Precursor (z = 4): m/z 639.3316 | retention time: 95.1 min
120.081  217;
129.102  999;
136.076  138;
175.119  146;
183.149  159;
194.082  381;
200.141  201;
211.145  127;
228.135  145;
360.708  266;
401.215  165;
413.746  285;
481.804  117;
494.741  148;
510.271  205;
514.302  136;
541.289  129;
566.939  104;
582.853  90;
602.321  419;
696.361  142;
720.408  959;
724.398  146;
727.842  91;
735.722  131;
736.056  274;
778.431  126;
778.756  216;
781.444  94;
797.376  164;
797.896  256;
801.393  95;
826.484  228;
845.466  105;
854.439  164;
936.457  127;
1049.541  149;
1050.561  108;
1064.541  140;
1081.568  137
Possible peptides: {"YK(+58.01)DGTELELKENDIKPLTSFR": "35%", "something else": "65%"}
Neutral mass: 2553.297 Da
Interpreted peaks: 120.081 is immonium F, 136.076 is immonium Y, 175.119 is y1, 360.708 is y6++, 510.271 is y4, 720.408 is y6, 724.398 is y12++, 735.722 is y19+++, 736.056 is y19+++ isotope, 797.376 is b13++, 845.466 is y14++, 1064.541 is b18-H2O++

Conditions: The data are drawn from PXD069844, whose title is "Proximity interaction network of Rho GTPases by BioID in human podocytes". Source organism: Homo sapiens. Conditions of this sample: material: immortalized podocytes, streptavidin pulldown; treatment: BioID bait Cdc42; genotype: wild type. Enzyme: trypsin. Mass spectrometer: Orbitrap Fusion.